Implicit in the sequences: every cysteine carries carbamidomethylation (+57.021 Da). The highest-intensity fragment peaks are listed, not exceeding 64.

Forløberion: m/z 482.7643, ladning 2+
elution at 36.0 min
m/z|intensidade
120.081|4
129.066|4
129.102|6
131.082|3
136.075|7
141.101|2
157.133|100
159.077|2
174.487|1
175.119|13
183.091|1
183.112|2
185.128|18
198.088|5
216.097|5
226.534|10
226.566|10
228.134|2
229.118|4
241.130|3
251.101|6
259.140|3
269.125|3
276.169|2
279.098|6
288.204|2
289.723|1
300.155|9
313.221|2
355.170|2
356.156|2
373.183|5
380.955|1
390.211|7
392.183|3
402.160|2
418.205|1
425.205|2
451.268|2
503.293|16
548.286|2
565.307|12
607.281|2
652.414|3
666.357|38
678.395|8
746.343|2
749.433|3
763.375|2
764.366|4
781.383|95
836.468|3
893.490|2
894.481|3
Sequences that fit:
1) AGSALNYIR - 99%
Modifications: none | Elemental formula: C42H69N13O13 | Calculated monoisotopic mass: 963.5138 Da | Precursor error: +0.3 ppm | Explained intensity: 15% | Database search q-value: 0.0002 | Precursor neutral mass: 963.514 Da
Ion assignments: 129.07 (b2), 136.08 (imm. Y), 175.12 (y1), 198.09 (b3-H2O), 216.10 (b3), 269.13 (b4-H2O), 288.20 (y2), 451.27 (y3), 548.29 (y4-NH3), 565.31 (y4), 678.40 (y5), 749.43 (y6), 836.47 (y7), 893.49 (y8)
Looks chimeric with: AIDYLNTR (2+), giving 185.13 (b2), 276.17 (y2), 300.16 (b3), 390.21 (y3), 503.29 (y4), 666.36 (y5), 781.38 (y6)

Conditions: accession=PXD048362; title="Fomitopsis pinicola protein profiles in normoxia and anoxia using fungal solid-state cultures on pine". This sample is of Fomitopsis pinicola origin. Proteolysis was carried out with trypsin. Mass spectrometer: Orbitrap Exploris 480.